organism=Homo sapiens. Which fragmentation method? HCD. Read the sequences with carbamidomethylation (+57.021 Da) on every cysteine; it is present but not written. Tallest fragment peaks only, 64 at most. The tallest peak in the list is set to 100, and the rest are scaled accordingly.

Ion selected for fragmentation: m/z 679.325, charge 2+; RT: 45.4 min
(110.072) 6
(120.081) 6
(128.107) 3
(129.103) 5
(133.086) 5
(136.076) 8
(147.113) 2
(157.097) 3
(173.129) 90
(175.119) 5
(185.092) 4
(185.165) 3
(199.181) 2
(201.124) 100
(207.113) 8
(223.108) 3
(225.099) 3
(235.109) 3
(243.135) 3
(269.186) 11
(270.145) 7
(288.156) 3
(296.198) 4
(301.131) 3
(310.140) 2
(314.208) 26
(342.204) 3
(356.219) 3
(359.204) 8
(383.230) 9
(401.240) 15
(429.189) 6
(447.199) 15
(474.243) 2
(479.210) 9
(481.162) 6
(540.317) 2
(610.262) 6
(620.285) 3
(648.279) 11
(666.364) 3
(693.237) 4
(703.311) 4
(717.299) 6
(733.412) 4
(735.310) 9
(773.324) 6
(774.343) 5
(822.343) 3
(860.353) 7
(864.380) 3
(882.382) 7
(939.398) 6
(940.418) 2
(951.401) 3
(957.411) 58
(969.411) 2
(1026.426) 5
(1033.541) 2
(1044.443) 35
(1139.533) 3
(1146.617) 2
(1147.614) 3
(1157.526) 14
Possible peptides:
- SLLSPSYYHSFG (99%)
Modified residues: none
Backbone bonds with an ion: 9 of 11
Protein: Beta,beta-carotene 15,15'-dioxygenase (BCO1, Q9HAY6)
Explained peaks: b2 = 201.124, a2 = 173.129, y8 = 957.411, y9 = 1044.443, b3 = 314.208, y4 = 447.199, b4 = 401.240, y10 = 1157.526, internal PSYYH = 648.279, internal PSYYHS = 735.310, b4-18 = 383.230, y8^2+ = 479.210, imm. Y = 136.076, internal SF-28 = 207.113, y7 = 860.353, imm. F = 120.081, imm. H = 110.072, y5 = 610.262, y8-18 = 939.398, y4-18 = 429.189, y6 = 773.324, y9-18 = 1026.426, internal SP = 185.092, b3-18 = 296.198, internal HS = 225.099, internal SP-28 = 157.097, y2 = 223.108, internal YH = 301.131, internal SF = 235.109, y3 = 310.140